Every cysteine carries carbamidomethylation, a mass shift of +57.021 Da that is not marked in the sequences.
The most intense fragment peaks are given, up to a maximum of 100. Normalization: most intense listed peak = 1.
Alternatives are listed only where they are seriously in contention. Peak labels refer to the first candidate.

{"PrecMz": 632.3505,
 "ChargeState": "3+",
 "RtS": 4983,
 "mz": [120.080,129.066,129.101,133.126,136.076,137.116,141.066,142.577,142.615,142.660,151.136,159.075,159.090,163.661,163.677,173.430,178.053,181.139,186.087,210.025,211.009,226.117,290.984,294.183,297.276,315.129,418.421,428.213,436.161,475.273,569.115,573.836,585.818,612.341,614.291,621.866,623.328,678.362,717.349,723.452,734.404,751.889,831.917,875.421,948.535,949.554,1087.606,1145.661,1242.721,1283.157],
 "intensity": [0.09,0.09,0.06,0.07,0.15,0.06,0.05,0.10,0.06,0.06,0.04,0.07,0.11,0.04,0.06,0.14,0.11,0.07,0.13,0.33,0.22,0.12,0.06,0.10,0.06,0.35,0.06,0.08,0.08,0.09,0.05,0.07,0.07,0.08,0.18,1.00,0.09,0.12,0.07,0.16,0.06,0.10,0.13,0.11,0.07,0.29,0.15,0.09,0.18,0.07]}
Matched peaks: 181.139 -> y1, 723.452 -> y7, 949.554 -> y9, 475.273 -> y9(2+), 1145.661 -> y11, 1242.721 -> y12, 621.866 -> y12(2+), 186.087 -> b2, 315.129 -> b3, 428.213 -> b4, 294.183 -> int PPV
Likeliest peptide: ANELPQPPVPEPANAGK[+4.0251]R[+6.0201] (confidence 90%)
Mods: a SILAC label on K17 and a heavy SILAC label on R18
Chemical formula: C76[13C]6H129[2H]4N25O26
Calculated monoisotopic mass: 1894.0306 Da
Precursor error: -0.5 ppm
Source protein: General transcription factor II-I (GTF2I, P78347)
Organism: Homo sapiens
Residues the ladder does not order: A1-N2, P5-Q6, P8-V9, P10-E11, P12-K17

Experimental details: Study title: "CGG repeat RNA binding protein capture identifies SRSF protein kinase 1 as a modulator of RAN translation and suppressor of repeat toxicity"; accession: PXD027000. Sample: Homo sapiens. For digestion, trypsin was used. Fragmentation: HCD; instrument: Orbitrap Fusion.